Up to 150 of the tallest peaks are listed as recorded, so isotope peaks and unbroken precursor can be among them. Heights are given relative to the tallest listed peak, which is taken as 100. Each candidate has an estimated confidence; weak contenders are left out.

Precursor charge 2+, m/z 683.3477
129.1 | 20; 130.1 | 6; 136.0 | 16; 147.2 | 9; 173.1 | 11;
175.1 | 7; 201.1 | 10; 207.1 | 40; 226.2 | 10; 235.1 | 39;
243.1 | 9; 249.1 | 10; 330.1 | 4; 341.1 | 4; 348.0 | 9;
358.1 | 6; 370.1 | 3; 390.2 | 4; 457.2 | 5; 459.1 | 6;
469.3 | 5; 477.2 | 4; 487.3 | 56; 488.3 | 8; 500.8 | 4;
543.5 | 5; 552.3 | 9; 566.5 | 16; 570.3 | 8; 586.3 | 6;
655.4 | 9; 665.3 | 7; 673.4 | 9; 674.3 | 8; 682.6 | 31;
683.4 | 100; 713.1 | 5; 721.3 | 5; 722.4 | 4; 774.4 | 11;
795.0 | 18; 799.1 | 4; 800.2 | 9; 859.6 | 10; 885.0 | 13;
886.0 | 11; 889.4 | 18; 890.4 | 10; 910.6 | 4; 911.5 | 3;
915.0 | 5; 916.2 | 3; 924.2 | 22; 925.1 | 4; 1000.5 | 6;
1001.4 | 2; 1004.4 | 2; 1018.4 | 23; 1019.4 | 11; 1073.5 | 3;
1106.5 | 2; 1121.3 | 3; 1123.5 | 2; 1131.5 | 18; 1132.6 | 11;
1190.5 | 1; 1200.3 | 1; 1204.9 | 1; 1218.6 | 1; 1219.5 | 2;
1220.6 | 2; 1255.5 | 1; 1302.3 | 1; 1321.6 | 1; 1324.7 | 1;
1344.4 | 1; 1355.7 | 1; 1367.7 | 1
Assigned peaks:
- 147.2: y1 +K
- 390.2: y3 +KD
- 487.3: y4 +P
- 586.3: y5 +V
- 673.4: y6 +S
- 774.4: y7 +T
- 889.4: y8 +D
- 1018.4: y9 +E
- 1131.5: y10 +L
- 566.5: y10²⁺
- 235.1: b2 +SF
- 348.0: b3 +L
- 477.2: b4 +E
- 1219.5: b11
- 129.1: y1-H2O
- 655.4: y6-H2O
- 1000.5: y9-H2O
- 500.8: y9-H2O²⁺
- 330.1: b3-H2O
- 459.1: b4-H2O
- 207.1: a2
- 665.3: a6
- 488.3: y4 isotope
- 890.4: y8 isotope
- 1019.4: y9 isotope
- 1132.6: y10 isotope
- 1220.6: b11 isotope
ID: SFLEDTSVPKDK (confidence 99%)
Mods: none | Monoisotopic mass: 1364.6824 Da | Mass error: -1.1 ppm | Backbone bonds with an ion: 9 of 11 | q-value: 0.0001 | Protein match: Rab-like protein 6 (Rabl6, Q5U3K5) | Location: 414-425 | Organism: Mus musculus | Observed mass: 1364.681 Da | Order not shown by the fragments: S1-F2, K10-D11

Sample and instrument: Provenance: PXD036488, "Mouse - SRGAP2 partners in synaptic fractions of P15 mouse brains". The sample was obtained from Mus musculus. Sample details: strain: Swiss; material: brain synaptic membrane fraction; time: postnatal day 15; extract: co-immunoprecipitation, on-bead tryptic digest. Digestion: trypsin. For these measurements the instrument was Orbitrap Fusion and fragmentation was done by HCD. The fragment scans are low resolution (about ±0.5 m/z).